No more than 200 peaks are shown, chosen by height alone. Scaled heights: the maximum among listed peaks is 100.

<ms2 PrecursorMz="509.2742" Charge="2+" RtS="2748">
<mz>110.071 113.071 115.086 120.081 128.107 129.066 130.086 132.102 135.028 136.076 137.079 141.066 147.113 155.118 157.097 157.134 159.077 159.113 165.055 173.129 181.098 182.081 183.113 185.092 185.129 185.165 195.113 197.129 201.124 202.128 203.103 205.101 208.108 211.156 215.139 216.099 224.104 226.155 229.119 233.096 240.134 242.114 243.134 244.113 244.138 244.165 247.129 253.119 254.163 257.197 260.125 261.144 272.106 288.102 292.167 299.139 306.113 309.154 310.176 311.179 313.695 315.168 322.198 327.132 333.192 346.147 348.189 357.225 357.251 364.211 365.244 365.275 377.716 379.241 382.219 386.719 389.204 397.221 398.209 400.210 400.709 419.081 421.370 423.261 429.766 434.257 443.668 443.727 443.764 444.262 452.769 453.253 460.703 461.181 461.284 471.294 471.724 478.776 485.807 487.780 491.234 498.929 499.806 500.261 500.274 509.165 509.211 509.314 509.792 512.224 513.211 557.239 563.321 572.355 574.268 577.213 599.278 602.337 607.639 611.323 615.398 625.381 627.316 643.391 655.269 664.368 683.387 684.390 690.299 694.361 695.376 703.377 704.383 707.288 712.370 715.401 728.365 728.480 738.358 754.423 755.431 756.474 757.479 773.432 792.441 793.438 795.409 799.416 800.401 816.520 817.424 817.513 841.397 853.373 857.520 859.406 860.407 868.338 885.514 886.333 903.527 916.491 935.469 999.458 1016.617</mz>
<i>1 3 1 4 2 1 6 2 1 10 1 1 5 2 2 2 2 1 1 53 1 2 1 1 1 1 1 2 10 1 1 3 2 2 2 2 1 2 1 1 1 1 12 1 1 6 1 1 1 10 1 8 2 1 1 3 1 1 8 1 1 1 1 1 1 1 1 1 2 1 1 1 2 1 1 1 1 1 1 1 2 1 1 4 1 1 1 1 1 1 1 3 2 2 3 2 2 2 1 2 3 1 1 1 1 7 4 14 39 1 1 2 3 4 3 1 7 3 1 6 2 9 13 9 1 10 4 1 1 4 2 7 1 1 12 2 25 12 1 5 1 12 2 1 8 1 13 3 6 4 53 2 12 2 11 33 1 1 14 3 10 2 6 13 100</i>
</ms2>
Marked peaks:
817.42: y7
173.13: a2
201.12: b2
703.38: y6
800.40: y7-NH3
244.17: y2
130.09: y1-NH3
147.11: y1
799.42: y7-H2O
602.34: y5
461.18: internal-NTMN
916.49: y8
226.16: y2-H2O
357.25: y3
471.29: y4
500.27: parent-H2O++
315.17: b3
400.21: y7-H2O++
183.11: b2-H2O
202.13: b2 13C
704.38: y6 13C
Sequence: TVNTMNLPK
How sure: almost certain
Close rivals: -
PTMs: none | Molecular formula: C43H76N12O14S | Bond coverage: 8 of 8 | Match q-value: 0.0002 | Organism: Homo sapiens | Precursor neutral mass: 1016.534 Da
Likely also present: RVTSKALEL [z=2] - y1 132.10, y2 261.14, b3 357.23, b5 572.36, b6 643.39, b7 756.47, b8 885.51

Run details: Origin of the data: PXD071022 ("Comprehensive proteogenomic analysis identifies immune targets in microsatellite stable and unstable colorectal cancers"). The sample comes from Homo sapiens. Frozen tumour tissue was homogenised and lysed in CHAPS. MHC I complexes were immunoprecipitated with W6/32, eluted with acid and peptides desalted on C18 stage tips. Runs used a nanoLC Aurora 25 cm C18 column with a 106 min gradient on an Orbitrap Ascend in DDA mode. Sample details: material: primary tumor tissue (colon); clinical group: colorectal adenocarcinoma; extract: HLA class I peptides (W6/32 immunoprecipitation). No protease was added before measurement. Note that the instrument was Orbitrap Ascend.